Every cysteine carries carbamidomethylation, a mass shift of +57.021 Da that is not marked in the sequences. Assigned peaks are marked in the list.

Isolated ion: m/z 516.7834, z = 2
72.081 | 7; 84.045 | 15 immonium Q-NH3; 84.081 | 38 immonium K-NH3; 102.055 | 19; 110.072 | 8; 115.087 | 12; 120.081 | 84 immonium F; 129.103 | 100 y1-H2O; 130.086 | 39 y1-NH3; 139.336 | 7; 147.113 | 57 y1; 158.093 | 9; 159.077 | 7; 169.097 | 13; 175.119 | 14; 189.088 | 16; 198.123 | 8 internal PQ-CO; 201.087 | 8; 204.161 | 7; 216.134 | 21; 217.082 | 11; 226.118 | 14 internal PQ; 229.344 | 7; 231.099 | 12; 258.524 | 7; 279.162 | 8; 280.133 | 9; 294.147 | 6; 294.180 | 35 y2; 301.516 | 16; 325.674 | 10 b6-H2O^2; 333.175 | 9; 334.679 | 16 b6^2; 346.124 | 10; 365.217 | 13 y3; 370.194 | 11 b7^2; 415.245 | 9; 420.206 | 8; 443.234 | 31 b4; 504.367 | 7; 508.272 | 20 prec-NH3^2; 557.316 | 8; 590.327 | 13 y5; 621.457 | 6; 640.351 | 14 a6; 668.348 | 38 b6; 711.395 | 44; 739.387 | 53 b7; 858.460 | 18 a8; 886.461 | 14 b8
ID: RGQTPQAFK (high, 98%)
Mods: none; Chemical formula: C45H73N15O13; Calculated monoisotopic mass: 1031.5512 Da; Mass error: +1.0 ppm; Cleavages seen: 4 of 8; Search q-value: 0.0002; Protein match: 2-C-methyl-D-erythritol 4-phosphate cytidylyltransferase (ispD, A0ABY6I547); Protein's organism: Streptomyces peucetius; Residues whose order the peaks leave open: R1-T4, P5-Q6

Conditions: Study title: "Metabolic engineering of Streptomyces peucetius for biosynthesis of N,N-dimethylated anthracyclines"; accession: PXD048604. Sample organism: Streptomyces peucetius subsp. caesius. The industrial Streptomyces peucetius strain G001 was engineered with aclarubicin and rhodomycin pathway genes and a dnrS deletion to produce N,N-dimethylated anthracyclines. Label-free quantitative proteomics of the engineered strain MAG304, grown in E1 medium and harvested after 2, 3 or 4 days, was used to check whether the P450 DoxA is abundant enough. Proteins were proteolysed with trypsin. Mass spectrometer: Q Exactive HF. Fragmentation method: HCD.